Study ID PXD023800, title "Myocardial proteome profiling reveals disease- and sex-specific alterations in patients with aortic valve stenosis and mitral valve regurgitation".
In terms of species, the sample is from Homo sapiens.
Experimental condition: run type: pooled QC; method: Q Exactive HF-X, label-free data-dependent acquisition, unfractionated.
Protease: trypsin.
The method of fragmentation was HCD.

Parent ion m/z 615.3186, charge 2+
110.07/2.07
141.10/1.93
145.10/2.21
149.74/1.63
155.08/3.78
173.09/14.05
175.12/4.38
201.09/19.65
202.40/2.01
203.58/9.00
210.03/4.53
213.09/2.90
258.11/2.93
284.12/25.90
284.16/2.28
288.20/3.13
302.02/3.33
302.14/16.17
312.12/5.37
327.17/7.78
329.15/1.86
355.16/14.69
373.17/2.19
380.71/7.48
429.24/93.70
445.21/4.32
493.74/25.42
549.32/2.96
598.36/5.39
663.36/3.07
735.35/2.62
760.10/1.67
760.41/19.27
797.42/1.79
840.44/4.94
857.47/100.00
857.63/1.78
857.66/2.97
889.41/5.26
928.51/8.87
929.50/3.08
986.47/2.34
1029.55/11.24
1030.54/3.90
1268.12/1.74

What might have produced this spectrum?
1) AETAPPNFVQR, near certain, 99%

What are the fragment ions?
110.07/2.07 [unassigned]
141.10/1.93 [unassigned]
145.10/2.21 [unassigned]
149.74/1.63 [unassigned]
155.08/3.78 [unassigned]
173.09/14.05 [a2]
175.12/4.38 [y1]
201.09/19.65 [b2]
202.40/2.01 [unassigned]
203.58/9.00 [unassigned]
210.03/4.53 [unassigned]
213.09/2.90 [unassigned]
258.11/2.93 [unassigned]
284.12/25.90 [b3-H2O]
284.16/2.28 [unassigned]
288.20/3.13 [unassigned]
302.02/3.33 [unassigned]
302.14/16.17 [b3]
312.12/5.37 [unassigned]
327.17/7.78 [unassigned]
329.15/1.86 [unassigned]
355.16/14.69 [b4-H2O]
373.17/2.19 [b4]
380.71/7.48 [y6^2]
429.24/93.70 [y7^2]
445.21/4.32 [unassigned]
493.74/25.42 [unassigned]
549.32/2.96 [y4]
598.36/5.39 [unassigned]
663.36/3.07 [y5]
735.35/2.62 [unassigned]
760.10/1.67 [unassigned]
760.41/19.27 [y6]
797.42/1.79 [unassigned]
840.44/4.94 [y7-NH3]
857.47/100.00 [y7]
857.63/1.78 [unassigned]
857.66/2.97 [unassigned]
889.41/5.26 [unassigned]
928.51/8.87 [y8]
929.50/3.08 [unassigned]
986.47/2.34 [unassigned]
1029.55/11.24 [y9]
1030.54/3.90 [unassigned]
1268.12/1.74 [unassigned]